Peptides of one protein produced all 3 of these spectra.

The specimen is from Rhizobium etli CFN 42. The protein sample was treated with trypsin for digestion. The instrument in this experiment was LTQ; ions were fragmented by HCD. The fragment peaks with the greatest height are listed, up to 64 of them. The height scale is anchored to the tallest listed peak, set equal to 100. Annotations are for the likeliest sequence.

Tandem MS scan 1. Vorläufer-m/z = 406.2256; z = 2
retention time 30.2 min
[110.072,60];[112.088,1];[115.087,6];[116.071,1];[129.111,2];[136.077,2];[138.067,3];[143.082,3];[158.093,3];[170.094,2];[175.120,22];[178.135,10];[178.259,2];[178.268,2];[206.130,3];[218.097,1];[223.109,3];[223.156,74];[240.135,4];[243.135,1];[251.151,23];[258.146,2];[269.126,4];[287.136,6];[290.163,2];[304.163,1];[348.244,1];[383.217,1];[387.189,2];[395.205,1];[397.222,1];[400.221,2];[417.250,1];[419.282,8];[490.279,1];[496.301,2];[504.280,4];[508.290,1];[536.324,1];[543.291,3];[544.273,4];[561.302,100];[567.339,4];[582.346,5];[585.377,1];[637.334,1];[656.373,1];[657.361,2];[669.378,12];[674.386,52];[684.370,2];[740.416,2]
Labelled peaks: 175.120 y1+ +R, 304.163 y2+ +E, 417.250 y3+ +I, 504.280 y4+ +S, 561.302 y5+ +G, 674.386 y6+ +I, 251.151 b2+ +HI, 395.205 b4+ +GS, 508.290 b5+ +I, 637.334 b6+ +E, 158.093 y1-NH3+, 287.136 y2-NH3+, 400.221 y3-NH3+, 543.291 y5-H2O+, 544.273 y5-NH3+, 656.373 y6-H2O+, 657.361 y6-NH3+, 290.163 b3-H2O+, 490.279 b5-H2O+, 223.156 a2+, 397.222 p-H2O++, 240.135 int(IGS-H2O), 243.135 int(IE), 258.146 int(IGS), 387.189 int(GSIE), 110.072 Imm-H, 112.088 Imm-R-NH3
Sequences that fit: {"HIGSIER": 0.99}

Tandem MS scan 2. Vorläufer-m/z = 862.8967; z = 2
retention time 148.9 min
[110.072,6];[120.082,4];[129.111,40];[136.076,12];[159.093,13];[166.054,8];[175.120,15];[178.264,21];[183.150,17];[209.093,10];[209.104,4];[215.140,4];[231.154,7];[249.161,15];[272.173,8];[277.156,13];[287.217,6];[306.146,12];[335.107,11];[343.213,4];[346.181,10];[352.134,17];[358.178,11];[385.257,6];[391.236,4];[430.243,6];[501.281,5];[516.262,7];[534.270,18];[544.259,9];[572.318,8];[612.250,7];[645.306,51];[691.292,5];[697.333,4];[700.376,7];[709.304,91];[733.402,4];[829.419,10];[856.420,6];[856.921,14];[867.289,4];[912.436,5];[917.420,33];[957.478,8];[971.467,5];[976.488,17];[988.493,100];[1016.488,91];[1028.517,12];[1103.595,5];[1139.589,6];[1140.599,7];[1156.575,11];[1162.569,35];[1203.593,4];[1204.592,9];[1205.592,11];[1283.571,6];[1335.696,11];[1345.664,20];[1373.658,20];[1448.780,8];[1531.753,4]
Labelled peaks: 166.054 y1+ +M(+15.99), 352.134 y2+ +W, 612.250 y4+ +PY, 709.304 y5+ +P, 534.270 b4+, 697.333 b5+ +Y, 917.420 b7+ +YG, 1016.488 b8+ +V, 1373.658 b11+ +PPY, 645.306 y5-CH4SO+, 516.262 b4-H2O+, 988.493 a8+, 1345.664 a11+, 358.178 int(PPY), 544.259 int(PPYW), 136.076 Imm-Y, 159.093 Imm-W
Sequences that fit: {"RVYDYYGVPPYWM(+15.99)": 0.99}

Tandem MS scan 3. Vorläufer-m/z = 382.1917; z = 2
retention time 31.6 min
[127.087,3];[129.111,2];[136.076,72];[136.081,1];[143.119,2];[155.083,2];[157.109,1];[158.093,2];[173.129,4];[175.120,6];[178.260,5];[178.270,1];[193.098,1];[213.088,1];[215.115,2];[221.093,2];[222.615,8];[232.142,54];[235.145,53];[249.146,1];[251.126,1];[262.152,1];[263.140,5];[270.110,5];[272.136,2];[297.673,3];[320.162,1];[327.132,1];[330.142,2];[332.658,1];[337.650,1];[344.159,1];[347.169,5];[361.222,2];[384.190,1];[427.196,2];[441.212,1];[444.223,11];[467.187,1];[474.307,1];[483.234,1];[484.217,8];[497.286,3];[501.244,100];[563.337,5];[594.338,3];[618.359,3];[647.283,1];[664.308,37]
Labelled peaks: 175.120 y1+ +R, 232.142 y2+ +G, 347.169 y3+ +D, 444.223 y4+ +P, 222.615 y4++, 501.244 y5+ +G, 251.126 y5++, 664.308 y6+ +Y, 332.658 y6++, 263.140 b2+ +VY, 320.162 b3+ +G, 157.109 y1-H2O+, 158.093 y1-NH3+, 215.115 y2-NH3+, 330.142 y3-NH3+, 427.196 y4-NH3+, 483.234 y5-H2O+, 484.217 y5-NH3+, 647.283 y6-NH3+, 235.145 a2+, 127.087 int(GP-CO), 155.083 int(GP), 193.098 int(YG-CO), 213.088 int(PD), 221.093 int(YG), 270.110 int(GPD), 327.132 int(GPDG), 136.076 Imm-Y
Sequences that fit: {"VYGPDGR": 0.99}

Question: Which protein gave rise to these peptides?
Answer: Hypothetical conserved protein (RHE_CH00479, Q2KCY6).

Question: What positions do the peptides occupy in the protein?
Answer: VYGPDGR (32-38), HIGSIER (39-45), RVYDYYGVPPYWM (118-130).

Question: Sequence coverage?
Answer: The coverage comes to 27 of 130 residues, or 21%.